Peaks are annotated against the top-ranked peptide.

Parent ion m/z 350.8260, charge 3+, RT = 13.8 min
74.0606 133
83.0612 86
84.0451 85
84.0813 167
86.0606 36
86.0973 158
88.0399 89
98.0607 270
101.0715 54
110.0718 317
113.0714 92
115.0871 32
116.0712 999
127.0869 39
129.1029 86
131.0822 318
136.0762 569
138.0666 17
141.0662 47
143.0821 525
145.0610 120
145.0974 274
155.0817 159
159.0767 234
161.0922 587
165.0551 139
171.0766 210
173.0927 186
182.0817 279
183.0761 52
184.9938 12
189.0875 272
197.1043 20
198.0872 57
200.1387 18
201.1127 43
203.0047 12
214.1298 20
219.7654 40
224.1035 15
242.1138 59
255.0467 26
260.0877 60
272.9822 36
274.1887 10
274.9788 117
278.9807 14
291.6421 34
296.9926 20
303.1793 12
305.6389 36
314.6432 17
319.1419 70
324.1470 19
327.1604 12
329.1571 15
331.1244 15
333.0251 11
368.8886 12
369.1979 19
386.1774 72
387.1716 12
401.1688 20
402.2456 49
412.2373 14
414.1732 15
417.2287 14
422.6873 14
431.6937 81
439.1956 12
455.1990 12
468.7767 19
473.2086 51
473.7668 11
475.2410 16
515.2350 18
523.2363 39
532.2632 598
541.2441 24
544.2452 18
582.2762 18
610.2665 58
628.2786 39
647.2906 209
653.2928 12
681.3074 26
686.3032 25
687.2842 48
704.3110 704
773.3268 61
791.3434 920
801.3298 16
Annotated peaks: Imm-T 74.0606; Imm-D 88.0399; Imm-H 110.0718; int AS-CO 131.0822; Imm-Y 136.0762; int AS-H2O 141.0662; int SG 145.0610; int TA-CO 145.0974; int TA-H2O 155.0817; int AS 159.0767; a2 161.0922; b2-H2O 171.0766; int TA 173.0927; y1 182.0817; b2 189.0875; int GR 214.1298; b3-H2O 242.1138; int SGD 260.0877; y2 319.1419; y5 2+ 324.1470; int DGR 329.1571; int ASGD 331.1244; int GDGR 386.1774; y7-H2O 2+ 387.1716; y8-H2O 2+ 422.6873; y8 2+ 431.6937; y9-H2O 2+ 473.2086; y3 475.2410; y4-NH3 515.2350; y4 532.2632; y5 647.2906; y6-H2O 686.3032; y6-NH3 687.2842; y6 704.3110; y7-H2O 773.3268; y7 791.3434
Assignment: STASGDGRHY - very strong
Explained intensity: 64%
Bonds covered: 8 of 9
Neutral mass: 1049.456 Da
Stretches of unproven order: S1-T2

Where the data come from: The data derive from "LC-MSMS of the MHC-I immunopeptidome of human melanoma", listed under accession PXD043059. Taxon: Homo sapiens. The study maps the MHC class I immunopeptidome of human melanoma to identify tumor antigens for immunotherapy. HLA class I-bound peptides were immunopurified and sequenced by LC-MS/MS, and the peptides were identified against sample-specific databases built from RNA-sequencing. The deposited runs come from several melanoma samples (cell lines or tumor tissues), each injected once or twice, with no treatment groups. Conditions of this sample: extract: MHC class I immunoprecipitated peptides. The peptides under study were measured in the absence of a protease digestion step. Recorded on orbitrap.